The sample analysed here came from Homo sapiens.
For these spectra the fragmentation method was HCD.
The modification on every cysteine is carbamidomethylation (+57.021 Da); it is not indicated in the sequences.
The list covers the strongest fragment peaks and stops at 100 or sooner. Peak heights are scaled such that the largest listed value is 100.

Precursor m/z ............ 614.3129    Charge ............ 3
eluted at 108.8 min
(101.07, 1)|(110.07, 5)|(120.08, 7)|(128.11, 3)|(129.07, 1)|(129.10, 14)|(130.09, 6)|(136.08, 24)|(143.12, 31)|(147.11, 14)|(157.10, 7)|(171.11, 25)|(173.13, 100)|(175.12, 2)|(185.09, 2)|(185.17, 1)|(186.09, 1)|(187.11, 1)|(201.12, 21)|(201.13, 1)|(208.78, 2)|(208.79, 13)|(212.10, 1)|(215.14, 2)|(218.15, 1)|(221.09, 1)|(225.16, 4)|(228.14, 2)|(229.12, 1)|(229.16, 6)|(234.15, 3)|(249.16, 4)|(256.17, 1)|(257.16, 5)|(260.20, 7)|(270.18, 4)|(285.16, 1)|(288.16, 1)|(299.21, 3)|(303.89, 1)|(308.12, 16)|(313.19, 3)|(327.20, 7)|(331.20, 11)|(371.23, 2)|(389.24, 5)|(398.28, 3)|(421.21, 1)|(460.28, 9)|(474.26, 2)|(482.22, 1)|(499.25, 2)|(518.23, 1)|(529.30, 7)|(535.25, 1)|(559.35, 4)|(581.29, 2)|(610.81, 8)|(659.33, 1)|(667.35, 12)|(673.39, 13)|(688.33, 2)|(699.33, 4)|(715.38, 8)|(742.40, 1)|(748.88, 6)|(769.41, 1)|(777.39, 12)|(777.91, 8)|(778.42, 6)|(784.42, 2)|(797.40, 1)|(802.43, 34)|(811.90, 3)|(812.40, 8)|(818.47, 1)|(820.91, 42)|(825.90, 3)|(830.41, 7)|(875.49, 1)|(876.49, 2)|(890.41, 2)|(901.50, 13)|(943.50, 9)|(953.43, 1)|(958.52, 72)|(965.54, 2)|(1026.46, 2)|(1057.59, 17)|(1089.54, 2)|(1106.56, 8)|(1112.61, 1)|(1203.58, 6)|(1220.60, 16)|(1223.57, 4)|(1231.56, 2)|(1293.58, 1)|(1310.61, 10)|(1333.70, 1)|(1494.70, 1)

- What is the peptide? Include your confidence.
  SLSGYINYLDRNNPSK
Match confidence: 99%
Not ruled out: none

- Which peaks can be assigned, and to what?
  173.13 a2; 820.91 y14^2+; 136.08 imm(Y); 201.12 b2; 1220.60 y10; 308.12 internal SGY; 129.10 y1-18; 147.11 y1; 667.35 y11^2+; 777.39 y13^2+; 331.20 y3; 943.50 y8; 610.81 y10^2+; 812.40 y7-18; 715.38 y6; 1106.56 y9; 157.10 y3-18^2+; 830.41 y7; 130.09 y1-17; 1203.58 y10-17; 748.88 y12^2+; 313.19 y3-18; 234.15 y2; 811.90 y14-18^2+; 228.14 internal IN; 185.09 internal PS; 1089.54 y9-17; 221.09 internal GY; 421.21 internal LSGY; 288.16 b3; 212.10 internal NP; 229.12 internal LD; 1333.70 y11
Probable co-eluting peptide: GIVGVENVAELK (2+, m/z 614.35): 171.11 b2; 260.20 y2; 270.18 b3; 327.20 b4; 389.24 y3; 460.28 y4; 559.35 y5; 673.39 y6; 802.43 y7; 901.50 y8; 958.52 y9; 1057.59 y10